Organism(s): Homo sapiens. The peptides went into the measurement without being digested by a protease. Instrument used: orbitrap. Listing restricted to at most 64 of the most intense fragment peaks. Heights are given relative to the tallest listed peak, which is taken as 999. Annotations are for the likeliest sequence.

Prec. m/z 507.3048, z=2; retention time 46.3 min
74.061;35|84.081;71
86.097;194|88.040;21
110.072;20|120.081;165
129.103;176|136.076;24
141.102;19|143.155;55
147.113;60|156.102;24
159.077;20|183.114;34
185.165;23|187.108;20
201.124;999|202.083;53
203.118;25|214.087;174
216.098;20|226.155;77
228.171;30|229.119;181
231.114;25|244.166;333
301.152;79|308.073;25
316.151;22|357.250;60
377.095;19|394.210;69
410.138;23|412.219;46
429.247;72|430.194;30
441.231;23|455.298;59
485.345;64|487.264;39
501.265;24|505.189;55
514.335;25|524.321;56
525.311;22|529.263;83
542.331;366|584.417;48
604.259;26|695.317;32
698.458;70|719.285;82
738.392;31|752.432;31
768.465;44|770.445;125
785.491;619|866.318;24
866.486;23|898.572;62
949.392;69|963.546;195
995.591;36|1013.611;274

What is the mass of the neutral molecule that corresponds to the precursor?
Take the m/z, subtract 1.00728, multiply what remains by 2, and you get 1012.595 Da.

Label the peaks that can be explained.
* 147.113 = y1
* 244.166 = y2
* 357.250 = y3
* 485.345 = y4
* 584.417 = y5
* 698.458 = y6
* 785.491 = y7
* 898.572 = y8
* 229.119 = b2
* 316.151 = b3
* 430.194 = b4
* 529.263 = b5
* 770.445 = b7
* 129.103 = y1-H2O
* 226.155 = y2-H2O
* 768.465 = y7-NH3
* 752.432 = b7-H2O
* 88.040 = a1
* 201.124 = a2
* 501.265 = a5
* 202.083 = SN internal
* 228.171 = VK internal
* 301.152 = SNV internal
* 429.247 = SNVK internal
* 455.298 = NVKI internal
* 84.081 = immonium K-NH3
* 86.097 = immonium L/I

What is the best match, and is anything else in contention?
1. DISNVKIPK: 0.99

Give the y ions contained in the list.
y1, y2, y3, y4, y5, y6, y7 and y8.